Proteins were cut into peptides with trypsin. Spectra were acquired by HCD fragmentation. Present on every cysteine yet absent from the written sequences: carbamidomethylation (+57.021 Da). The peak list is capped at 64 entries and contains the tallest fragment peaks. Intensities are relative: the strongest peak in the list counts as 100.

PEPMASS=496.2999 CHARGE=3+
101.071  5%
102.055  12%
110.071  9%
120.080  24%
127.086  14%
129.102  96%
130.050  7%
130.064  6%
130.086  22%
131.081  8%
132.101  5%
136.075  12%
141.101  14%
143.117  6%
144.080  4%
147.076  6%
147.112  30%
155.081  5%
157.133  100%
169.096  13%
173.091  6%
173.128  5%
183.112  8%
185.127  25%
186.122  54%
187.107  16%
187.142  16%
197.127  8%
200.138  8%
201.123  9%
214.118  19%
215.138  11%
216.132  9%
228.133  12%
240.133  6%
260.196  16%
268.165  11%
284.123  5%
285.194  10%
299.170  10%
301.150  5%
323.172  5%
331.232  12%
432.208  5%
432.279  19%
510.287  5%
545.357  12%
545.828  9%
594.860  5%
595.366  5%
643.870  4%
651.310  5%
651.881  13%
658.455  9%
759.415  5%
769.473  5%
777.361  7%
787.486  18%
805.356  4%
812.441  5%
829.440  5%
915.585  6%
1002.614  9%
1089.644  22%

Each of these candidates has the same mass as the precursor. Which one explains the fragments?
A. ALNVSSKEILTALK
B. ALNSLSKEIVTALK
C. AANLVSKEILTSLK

It is A, ALNVSSKEILTALK. The matched b and y ions number 14 for A, 8 for B and 2 for C.

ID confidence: confident
Peaks accounted for:
102.055 → imm E
129.102 → y1-H2O
130.086 → y1-NH3
147.112 → y1
157.133 → a2
185.127 → b2
260.196 → y2
299.170 → b3
301.150 → int(NVS)
331.232 → y3
432.208 → int(SSKE)
432.279 → y4
545.357 → y5
594.860 → y11 2+
595.366 → y11 2+ iso1
651.881 → y12 2+
769.473 → y7-H2O
787.486 → y7
829.440 → b8
915.585 → y8
1002.614 → y9
1089.644 → y10